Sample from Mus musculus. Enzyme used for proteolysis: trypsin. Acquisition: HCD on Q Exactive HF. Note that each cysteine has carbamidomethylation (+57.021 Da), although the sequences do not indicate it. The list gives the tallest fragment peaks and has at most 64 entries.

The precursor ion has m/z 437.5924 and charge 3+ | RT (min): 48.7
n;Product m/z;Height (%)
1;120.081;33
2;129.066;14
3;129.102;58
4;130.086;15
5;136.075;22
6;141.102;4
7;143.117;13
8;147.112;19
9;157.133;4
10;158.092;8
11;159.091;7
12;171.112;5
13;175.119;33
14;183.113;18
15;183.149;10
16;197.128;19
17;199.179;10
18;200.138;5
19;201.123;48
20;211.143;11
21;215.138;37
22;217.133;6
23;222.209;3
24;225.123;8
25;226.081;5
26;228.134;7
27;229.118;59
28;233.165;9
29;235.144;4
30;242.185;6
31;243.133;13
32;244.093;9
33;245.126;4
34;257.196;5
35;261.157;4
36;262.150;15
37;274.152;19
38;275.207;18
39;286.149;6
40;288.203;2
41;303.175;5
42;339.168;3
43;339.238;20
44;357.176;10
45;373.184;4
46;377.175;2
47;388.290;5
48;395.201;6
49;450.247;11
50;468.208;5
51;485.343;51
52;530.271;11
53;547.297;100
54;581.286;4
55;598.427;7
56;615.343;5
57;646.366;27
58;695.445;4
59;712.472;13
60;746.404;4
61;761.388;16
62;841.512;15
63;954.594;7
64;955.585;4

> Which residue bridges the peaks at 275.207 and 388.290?
They sit 113.083 apart, and that matches leucine or isoleucine (L/I) (residue mass 113.084).

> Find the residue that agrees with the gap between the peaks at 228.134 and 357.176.
The observed gap, 129.042, agrees with the residue mass of glutamate (E), 129.043.

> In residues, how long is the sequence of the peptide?
It has 12 residues.

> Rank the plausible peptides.
* GAVELENLPLKK (confidence 0.99)

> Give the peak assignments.
129.066: b2, 129.102: y1-H2O, 130.086: y1-NH3, 147.112: y1, 200.138: a3, 228.134: b3, 257.196: y2-H2O, 275.207: y2, 339.168: b4-H2O, 339.238: int(PLK), 357.176: b4, 388.290: y3, 485.343: y4, 581.286: b6-H2O, 598.427: y5, 695.445: y6-NH3, 712.472: y6, 841.512: y7, 954.594: y8
Likely co-fragmented peptide: LDVPFQR (2+, m/z 437.74): 175.119: y1, 229.118: b2, 303.175: y2, 450.247: y3, 547.297: y4, 646.366: y5, 761.388: y6